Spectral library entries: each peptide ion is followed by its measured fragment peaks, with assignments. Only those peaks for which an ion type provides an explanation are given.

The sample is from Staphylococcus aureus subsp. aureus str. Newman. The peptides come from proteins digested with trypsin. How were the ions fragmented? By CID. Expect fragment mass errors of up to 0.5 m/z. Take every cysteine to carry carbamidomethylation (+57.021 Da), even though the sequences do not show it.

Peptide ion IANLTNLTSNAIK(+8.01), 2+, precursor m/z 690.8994
299.15 13 b(3)+ | 384.35 12 a(4)+ | 394.39 11 b(4)-H2O+ | 485.28 13 y(9)++ or a(5)+ |
495.35 10 b(5)-H2O+ | 513.23 17 b(5)+ | 540.46 33 y(5)+ | 610.38 13 b(6)-NH3+ |
627.45 11 b(6)+ | 641.44 70 y(6)+ | 681.68 80 precursor-H2O++ | 723.47 23 b(7)-NH3+ |
740.55 15 b(7)+ | 754.45 26 y(7)+ | 813.53 11 a(8)+ | 824.57 11 b(8)-NH3+ |
868.56 85 y(8)+ | 969.60 100 y(9)+ | 1082.75 23 y(10)+ | 1113.69 11 b(11)+ |
1196.73 15 y(11)+ | 1226.72 30 b(12)+
Posterior probability: 99%

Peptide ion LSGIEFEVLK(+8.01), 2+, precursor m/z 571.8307
173.06 3 a(2)+ | 201.06 11 b(2)+ | 240.09 5 b(3)-H2O+ | 258.11 5 b(3)+ |
268.22 4 y(2)+ | 343.32 21 a(4)+ | 367.25 4 y(3)+ | 371.27 8 b(4)+ |
443.33 3 y(7)++ | 482.26 3 b(5)-H2O+ | 496.33 6 y(4)+ | 500.26 8 b(5)+ |
515.21 10 y(9)++ | 562.71 73 precursor-H2O++ | 629.42 2 b(6)-H2O+ | 643.45 24 y(5)+ |
772.46 84 y(6)+ | 875.47 5 b(8)+ | 885.61 9 y(7)+ | 942.57 100 y(8)+ |
988.58 8 b(9)+ | 1011.68 3 y(9)-H2O+ | 1029.61 28 y(9)+
Posterior probability: 99%

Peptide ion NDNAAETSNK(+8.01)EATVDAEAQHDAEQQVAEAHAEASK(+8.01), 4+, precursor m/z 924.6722
650.51 29 y(6)+ | 721.53 100 y(7)+ | 722.52 25 y(7)+ isotope | 796.64 23 y(15)++ |
807.70 37 b(23)+++ | 838.84 26 y(24)+++ | 850.39 92 y(8)+ | 851.57 25 y(8)+ isotope |
876.01 33 b(17)-H2O++ or y(25)-H2O+++ | 964.78 42 y(18)++ | 1020.64 47 y(10)+ | 1053.21 42 b(20)++ |
1062.11 30 b(30)+++ | 1094.87 79 y(31)+++ | 1122.28 68 y(21)++ | 1146.12 96 b(22)++ |
1171.73 26 y(22)++ | 1201.79 26 b(23)-H2O++ | 1222.48 37 y(23)++ | 1274.75 54 b(24)++ |
1338.90 67 b(25)++
Posterior probability: 99%

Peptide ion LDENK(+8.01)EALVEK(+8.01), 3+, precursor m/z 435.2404
201.06 3 a(2)+ | 229.08 7 b(2)+ | 360.33 2 b(6)-H2O++ | 383.26 9 y(3)+ |
404.72 4 b(7)++ | 407.86 2 y(7)-H2O++ | 473.74 10 y(8)++ | 496.40 8 y(4)+ |
529.41 30 y(9)-H2O++ | 538.29 45 y(9)++ | 567.40 7 y(5)+ | 587.01 10 y(10)-H2O++ |
595.83 100 y(10)++ | 696.44 2 y(6)+ | 808.41 3 b(7)+
Posterior probability: 99%

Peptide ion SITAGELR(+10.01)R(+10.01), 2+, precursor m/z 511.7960
173.11 49 a(2)+ | 185.13 34 y(1)+ | 201.09 19 b(2)+ | 284.16 21 b(3)-H2O+ |
302.16 15 b(3)+ | 355.16 11 b(4)-H2O+ | 361.26 31 y(6)++ | 411.76 100 y(7)++ |
446.35 16 y(3)-H2O+ | 464.36 45 y(3)+ | 468.50 29 y(8)++ | 502.68 95 precursor-H2O++ |
541.32 8 b(6)-H2O+ | 575.37 8 y(4)-H2O+ | 593.43 7 y(4)+ | 650.46 28 y(5)+ |
721.47 16 y(6)+ | 822.51 31 y(7)+ | 823.44 10 y(7)+ isotope | 838.53 73 b(8)+ |
839.50 13 b(8)+ isotope
Posterior probability: 99%